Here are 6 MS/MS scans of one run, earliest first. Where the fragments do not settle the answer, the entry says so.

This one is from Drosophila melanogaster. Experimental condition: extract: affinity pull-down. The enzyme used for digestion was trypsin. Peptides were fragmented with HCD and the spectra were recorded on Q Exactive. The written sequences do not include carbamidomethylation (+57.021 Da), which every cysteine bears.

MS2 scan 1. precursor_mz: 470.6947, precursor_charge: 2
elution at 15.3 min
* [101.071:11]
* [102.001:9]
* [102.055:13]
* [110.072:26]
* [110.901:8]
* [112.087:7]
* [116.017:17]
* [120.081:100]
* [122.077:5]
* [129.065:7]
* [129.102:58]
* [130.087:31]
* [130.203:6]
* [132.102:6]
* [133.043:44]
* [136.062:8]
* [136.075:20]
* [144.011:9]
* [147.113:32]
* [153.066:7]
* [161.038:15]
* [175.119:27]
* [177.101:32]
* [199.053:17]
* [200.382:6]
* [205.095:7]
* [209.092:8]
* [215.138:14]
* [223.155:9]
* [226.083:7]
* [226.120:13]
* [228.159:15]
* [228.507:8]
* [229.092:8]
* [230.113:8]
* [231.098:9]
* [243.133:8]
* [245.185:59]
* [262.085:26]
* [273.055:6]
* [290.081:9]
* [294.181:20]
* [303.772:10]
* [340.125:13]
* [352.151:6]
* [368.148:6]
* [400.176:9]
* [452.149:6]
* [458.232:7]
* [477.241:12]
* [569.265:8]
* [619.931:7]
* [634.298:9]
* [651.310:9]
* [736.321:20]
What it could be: none found

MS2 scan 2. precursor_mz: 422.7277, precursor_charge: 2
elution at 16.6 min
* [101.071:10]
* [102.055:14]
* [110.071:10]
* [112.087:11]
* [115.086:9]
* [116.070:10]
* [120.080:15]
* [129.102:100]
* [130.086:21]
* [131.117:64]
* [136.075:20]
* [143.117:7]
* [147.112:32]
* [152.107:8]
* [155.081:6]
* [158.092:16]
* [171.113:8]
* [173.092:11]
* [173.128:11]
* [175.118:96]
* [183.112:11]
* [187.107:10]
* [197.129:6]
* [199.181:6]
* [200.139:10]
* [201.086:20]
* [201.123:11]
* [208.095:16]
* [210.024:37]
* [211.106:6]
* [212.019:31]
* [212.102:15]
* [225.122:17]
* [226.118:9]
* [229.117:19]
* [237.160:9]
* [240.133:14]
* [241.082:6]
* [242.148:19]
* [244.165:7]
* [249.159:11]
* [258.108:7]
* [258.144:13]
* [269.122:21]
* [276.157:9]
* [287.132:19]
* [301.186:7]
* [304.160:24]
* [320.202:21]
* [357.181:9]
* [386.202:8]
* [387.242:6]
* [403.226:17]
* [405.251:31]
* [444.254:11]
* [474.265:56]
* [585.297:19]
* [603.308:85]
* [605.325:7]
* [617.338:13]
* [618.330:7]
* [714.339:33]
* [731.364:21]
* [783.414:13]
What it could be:
1) LQEAVER (0.90)
Peak annotations: 101.07 -> Q immonium; 102.06 -> E immonium; 112.09 -> R-NH3 immonium; 158.09 -> y1-NH3; 175.12 -> y1; 225.12 -> b2-NH3; 242.15 -> b2; 287.13 -> y2-NH3; 304.16 -> y2; 357.18 -> y6-H2O²⁺; 386.20 -> y3-NH3; 403.23 -> y3; 474.27 -> y4; 585.30 -> y5-H2O; 603.31 -> y5; 714.34 -> y6-NH3; 731.36 -> y6

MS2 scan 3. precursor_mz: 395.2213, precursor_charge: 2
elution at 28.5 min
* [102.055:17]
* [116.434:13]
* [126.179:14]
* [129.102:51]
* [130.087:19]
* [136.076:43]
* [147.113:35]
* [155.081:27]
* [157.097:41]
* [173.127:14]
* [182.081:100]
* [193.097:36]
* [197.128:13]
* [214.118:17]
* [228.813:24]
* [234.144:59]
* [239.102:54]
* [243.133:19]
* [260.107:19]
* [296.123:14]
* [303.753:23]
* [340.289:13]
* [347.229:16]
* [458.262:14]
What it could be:
1) EIEALSK (0.55)
Peak annotations: 102.06 -> a1; 129.10 -> y1-H2O; 130.09 -> y1-NH3; 147.11 -> y1; 234.14 -> y2; 243.13 -> b2; 347.23 -> y3

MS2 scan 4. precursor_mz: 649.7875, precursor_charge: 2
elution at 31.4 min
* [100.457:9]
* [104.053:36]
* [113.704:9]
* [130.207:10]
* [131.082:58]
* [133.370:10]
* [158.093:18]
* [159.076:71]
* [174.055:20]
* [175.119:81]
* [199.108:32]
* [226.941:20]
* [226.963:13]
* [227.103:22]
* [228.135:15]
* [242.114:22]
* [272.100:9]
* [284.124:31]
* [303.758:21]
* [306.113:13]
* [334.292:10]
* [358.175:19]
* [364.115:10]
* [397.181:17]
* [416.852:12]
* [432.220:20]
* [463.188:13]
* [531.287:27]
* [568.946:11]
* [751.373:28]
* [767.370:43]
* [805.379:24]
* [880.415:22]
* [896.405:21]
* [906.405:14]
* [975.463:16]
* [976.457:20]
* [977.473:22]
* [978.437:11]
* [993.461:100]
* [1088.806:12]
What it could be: unassigned

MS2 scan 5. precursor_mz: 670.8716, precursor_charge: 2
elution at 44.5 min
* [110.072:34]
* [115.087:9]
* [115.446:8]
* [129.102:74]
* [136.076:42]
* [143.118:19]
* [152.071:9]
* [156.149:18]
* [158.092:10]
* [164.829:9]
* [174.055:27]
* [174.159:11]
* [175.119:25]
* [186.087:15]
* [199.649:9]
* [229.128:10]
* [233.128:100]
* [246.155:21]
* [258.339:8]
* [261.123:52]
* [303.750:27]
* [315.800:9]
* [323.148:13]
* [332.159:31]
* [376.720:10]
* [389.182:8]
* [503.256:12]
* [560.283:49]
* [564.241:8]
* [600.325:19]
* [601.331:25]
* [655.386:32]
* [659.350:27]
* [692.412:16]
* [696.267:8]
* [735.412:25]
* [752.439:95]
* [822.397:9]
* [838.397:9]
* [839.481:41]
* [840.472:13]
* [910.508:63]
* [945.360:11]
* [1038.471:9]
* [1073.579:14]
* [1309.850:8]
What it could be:
1) GIPYASPPVGNLR (0.95)
Peak annotations: 136.08 -> Y immonium; 143.12 -> a2; 158.09 -> y1-NH3; 175.12 -> y1; 332.16 -> internal-PYA; 376.72 -> y7²⁺; 655.39 -> y6; 735.41 -> y7-NH3; 752.44 -> y7; 910.51 -> y9; 1073.58 -> y10

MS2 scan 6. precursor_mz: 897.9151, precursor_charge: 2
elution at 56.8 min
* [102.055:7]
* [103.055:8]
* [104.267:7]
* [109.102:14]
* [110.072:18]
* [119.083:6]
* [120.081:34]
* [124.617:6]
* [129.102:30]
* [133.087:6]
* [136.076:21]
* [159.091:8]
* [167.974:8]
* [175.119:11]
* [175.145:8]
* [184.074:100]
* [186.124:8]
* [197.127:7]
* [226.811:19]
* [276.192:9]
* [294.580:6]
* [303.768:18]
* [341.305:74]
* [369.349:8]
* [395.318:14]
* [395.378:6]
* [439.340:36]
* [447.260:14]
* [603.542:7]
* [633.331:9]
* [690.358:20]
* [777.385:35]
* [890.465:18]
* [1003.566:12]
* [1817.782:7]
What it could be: unknown